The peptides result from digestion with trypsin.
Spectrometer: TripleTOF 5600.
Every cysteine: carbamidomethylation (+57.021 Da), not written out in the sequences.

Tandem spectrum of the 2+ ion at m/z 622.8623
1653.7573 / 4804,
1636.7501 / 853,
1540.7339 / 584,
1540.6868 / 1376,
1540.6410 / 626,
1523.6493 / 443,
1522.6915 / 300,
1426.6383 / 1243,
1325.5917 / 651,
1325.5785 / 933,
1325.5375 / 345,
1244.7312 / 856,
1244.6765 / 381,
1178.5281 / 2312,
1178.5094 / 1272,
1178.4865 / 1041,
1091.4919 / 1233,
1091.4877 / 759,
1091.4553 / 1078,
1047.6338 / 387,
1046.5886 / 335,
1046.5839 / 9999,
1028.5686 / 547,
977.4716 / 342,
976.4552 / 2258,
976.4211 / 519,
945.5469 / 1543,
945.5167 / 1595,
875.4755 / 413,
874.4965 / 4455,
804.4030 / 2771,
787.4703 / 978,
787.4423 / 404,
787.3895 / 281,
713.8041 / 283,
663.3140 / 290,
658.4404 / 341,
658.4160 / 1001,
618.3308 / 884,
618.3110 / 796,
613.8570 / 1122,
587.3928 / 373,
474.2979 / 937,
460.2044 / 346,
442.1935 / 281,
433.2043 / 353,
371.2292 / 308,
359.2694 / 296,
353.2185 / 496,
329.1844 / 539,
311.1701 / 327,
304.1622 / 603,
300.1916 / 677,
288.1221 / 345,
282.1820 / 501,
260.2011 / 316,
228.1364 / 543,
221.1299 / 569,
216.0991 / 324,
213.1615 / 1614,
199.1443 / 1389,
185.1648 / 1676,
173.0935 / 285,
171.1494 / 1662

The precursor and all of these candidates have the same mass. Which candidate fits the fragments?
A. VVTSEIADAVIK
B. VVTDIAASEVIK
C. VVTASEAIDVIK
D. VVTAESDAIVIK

Candidate C: VVTASEAIDVIK.

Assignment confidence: secure
Peak labels: y2 at 260.2011; y3 at 359.2694; y4 at 474.2979; y6 at 658.4160; y7 at 787.4423; y8 at 874.4965; y9 at 945.5167; y10 at 1046.5839; b2 at 199.1443; b3 at 300.1916; b4 at 371.2292; y10-H2O at 1028.5686; b3-H2O at 282.1820; b4-H2O at 353.2185; a2 at 171.1494; parent-H2O++ at 613.8570; ASE internal at 288.1221